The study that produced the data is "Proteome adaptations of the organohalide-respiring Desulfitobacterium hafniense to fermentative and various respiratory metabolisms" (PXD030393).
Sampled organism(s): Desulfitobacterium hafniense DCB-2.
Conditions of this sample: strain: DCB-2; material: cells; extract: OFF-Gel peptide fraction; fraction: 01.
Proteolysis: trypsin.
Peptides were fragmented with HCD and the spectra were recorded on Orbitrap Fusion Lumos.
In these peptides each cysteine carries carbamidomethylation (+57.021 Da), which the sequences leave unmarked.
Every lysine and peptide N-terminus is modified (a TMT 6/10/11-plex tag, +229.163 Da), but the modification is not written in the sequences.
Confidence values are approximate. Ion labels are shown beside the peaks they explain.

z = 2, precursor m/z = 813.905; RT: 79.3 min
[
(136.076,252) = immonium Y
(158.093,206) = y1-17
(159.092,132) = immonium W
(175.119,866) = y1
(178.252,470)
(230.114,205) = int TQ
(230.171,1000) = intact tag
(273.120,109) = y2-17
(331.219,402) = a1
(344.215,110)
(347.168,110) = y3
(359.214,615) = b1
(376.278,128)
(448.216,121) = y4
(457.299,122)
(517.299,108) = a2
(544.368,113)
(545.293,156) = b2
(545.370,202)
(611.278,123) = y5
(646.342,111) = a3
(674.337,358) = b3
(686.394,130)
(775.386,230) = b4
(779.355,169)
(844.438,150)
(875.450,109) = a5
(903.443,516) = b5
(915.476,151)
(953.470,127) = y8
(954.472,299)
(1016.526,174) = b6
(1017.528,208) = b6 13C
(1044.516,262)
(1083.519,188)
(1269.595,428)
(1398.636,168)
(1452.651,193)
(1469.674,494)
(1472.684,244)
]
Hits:
1. EWETQIYTGDR (99%)
Mods: only the fixed ones
Calculated mass: 1625.7888 Da
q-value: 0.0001
Species: Desulfitobacterium hafniense
Precursor neutral mass: 1625.795 Da
Stretches of unproven order: G9-D10